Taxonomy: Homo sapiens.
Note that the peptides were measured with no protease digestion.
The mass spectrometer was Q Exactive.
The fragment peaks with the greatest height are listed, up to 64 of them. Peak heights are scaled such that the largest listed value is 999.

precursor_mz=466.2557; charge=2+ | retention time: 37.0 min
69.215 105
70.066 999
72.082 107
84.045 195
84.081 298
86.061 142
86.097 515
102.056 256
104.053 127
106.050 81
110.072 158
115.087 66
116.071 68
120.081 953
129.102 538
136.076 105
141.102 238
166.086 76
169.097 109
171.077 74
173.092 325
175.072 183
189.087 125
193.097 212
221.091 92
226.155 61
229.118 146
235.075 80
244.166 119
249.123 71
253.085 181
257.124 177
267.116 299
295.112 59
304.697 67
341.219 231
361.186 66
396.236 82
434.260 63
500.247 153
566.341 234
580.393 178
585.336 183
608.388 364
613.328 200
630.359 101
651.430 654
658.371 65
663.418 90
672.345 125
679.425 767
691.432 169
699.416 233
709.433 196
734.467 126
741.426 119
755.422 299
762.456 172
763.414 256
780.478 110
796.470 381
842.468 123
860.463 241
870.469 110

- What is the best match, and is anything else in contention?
  APARLGIM(+15.99)S
Assignment confidence: 99%

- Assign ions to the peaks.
  imm P 70.066, b7 679.425, a7 651.430, imm L/I 86.097, y8-CH4SO 796.470, internal PARLGI 608.388, y7 763.414, y8 860.463, a2 141.102, b6 566.341, y7-CH4SO 699.416, y2 253.085, imm M 104.053, y2-CH4SO 189.087, b2 169.097, b4 396.236, y1 106.050, y2-H2O 235.075, precursor-CH4SO 2+ 434.260

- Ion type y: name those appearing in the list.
  y1, y2, y7 and y8.